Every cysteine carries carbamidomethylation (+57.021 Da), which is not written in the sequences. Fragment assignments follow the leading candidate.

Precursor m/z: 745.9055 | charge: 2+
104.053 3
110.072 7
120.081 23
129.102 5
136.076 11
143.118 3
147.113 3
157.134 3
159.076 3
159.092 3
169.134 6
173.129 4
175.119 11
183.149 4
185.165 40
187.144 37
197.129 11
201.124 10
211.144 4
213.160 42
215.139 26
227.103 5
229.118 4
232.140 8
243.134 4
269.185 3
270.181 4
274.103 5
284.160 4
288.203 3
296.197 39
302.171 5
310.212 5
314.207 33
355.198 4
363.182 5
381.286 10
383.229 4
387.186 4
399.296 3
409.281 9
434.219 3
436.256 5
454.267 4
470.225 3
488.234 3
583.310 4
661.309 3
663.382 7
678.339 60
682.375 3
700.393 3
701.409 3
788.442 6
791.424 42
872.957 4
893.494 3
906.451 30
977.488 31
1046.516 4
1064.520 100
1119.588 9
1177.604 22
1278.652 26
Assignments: 175.119 -> y1 | 232.140 -> y2 | 363.182 -> y3 | 434.219 -> y4 | 678.339 -> y6 | 791.424 -> y7 | 906.451 -> y8 | 977.488 -> y9 | 1064.520 -> y10 | 1177.604 -> y11 | 1278.652 -> y12 | 213.160 -> b2 | 314.207 -> b3 | 700.393 -> b7 | 661.309 -> y6-NH3 | 1046.516 -> y10-H2O | 296.197 -> b3-H2O | 409.281 -> b4-H2O | 682.375 -> b7-H2O | 185.165 -> a2 | 159.076 -> int. SA | 173.129 -> int. IS-CO | 183.149 -> int. LP-CO | 187.144 -> int. LT-CO | 197.129 -> int. LT-H2O | 201.124 -> int. IS | 211.144 -> int. LP | 215.139 -> int. LT | 229.118 -> int. DL | 274.103 -> int. SAD | 284.160 -> int. TIS-H2O | 302.171 -> int. TIS | 387.186 -> int. ISAD | 104.053 -> immonium M | 120.081 -> immonium F
Putative peptide: VLTISADLPFAMGR (high, 99%)
Mods: none
Chemical formula: C67H111N17O19S
Calculated mass: 1489.7963 Da
Precursor error: +0.1 ppm
Backbone bonds with an ion: 11 of 13
Taxon: Cupriavidus necator
Measured neutral mass: 1489.796 Da
Residues the ladder does not order: V1-L2, P9-F10

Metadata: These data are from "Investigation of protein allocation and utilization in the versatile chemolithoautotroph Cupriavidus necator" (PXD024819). The biological material was derived from Cupriavidus necator H16. Sample details: strain: H16 (DSM 428); genome: GCA_000009285.2; material: whole cells; setting: chemostat steady state; medium: minimal medium, ammonium limitation (fructose carbon source); dilution rate: 0.20 per hour. Proteolysis was carried out with trypsin. Instrument: Q Exactive HF; fragmentation: HCD.